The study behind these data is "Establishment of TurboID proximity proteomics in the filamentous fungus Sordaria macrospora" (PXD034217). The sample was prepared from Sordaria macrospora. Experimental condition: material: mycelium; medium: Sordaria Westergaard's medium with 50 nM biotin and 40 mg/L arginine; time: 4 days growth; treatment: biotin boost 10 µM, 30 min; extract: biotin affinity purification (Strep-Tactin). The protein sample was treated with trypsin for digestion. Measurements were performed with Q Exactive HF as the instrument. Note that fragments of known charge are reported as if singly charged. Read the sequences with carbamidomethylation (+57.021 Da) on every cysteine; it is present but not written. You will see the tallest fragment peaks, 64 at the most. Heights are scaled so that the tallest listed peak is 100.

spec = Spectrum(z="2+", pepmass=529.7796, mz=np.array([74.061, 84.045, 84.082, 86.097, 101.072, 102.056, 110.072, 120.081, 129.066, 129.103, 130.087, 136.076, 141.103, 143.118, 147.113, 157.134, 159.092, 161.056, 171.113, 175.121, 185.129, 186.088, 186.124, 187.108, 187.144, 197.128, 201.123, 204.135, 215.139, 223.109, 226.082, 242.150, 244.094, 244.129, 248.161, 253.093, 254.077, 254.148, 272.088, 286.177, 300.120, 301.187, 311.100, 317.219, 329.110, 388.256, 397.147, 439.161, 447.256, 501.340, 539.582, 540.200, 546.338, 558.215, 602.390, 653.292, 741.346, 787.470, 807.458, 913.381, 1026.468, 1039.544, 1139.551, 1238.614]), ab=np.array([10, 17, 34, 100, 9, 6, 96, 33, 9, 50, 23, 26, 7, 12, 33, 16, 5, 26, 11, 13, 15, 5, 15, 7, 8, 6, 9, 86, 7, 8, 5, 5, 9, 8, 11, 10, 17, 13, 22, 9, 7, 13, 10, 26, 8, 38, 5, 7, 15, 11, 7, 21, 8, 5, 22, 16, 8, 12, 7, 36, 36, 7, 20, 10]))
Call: (fo)-DQGQTIAIGK, probability 85%
Mass error: +4.0 ppm | Share of listed intensity explained: 58% | Bond coverage: 8 of 9 | Protein match: Elongation factor 1-alpha (SMACR_03426, A0A8S8ZCE2) | Protein positions: 714-723 | Precursor neutral mass: 1057.545 Da
Annotated peaks: [(147.11, "y1 +K"), (204.14, "y2 +G"), (317.22, "y3 +I"), (388.26, "y4 +A"), (501.34, "y5 +I"), (602.39, "y6 +T"), (787.47, "y8 +GQ"), (272.09, "b2 +(fo)-DQ"), (329.11, "b3 +G"), (558.22, "b5 +QT"), (129.10, "y1-H2O"), (130.09, "y1-NH3"), (186.12, "y2-H2O"), (187.11, "y2-NH3"), (254.08, "b2-H2O"), (311.10, "b3-H2O"), (439.16, "b4-H2O"), (653.29, "b6-H2O"), (244.09, "a2"), (143.12, "IG-CO internal"), (157.13, "IA-CO internal"), (171.11, "IG internal"), (185.13, "IA internal"), (186.09, "QG internal"), (187.14, "TI-CO internal"), (197.13, "TI-H2O internal"), (215.14, "TI internal"), (242.15, "AIG internal"), (286.18, "TIA internal"), (74.06, "imm(T)"), (84.05, "imm(Q-NH3)"), (84.08, "imm(K-NH3)"), (86.10, "imm(L/I)"), (101.07, "imm(Q)")]